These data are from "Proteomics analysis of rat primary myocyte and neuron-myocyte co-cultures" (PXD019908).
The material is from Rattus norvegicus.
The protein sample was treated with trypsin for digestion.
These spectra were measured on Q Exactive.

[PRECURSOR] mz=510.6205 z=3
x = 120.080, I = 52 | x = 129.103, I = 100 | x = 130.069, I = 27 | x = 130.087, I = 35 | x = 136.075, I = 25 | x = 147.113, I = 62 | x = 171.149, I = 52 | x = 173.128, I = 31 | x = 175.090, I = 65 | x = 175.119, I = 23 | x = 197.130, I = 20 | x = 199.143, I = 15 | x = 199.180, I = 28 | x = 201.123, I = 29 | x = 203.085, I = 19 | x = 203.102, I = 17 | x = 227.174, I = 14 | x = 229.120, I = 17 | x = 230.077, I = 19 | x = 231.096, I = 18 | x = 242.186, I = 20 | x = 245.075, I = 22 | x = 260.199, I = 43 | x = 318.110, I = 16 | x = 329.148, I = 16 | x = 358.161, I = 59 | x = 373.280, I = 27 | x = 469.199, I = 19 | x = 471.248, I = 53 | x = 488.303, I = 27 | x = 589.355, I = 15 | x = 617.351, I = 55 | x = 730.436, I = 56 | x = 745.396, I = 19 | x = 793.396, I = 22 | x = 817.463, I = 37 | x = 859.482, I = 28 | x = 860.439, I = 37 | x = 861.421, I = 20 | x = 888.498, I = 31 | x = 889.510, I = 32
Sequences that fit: {"IKNDVTELEDLIK": "99%"}
PTMs: none; Precursor mass error: +3.2 ppm; Backbone bonds with an ion: 9 of 12; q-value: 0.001; Order not shown by the fragments: I1-K2, N3-D4, V5-T6
Peaks accounted for: y1 at 147.113, y2 at 260.199, y3 at 373.280, y4 at 488.303, y5 at 617.351, y6 at 730.436, y7 at 859.482, b2 at 242.186, b4 at 471.248, y1-H2O at 129.103, y1-NH3 at 130.087, int NDV at 329.148, int LED at 358.161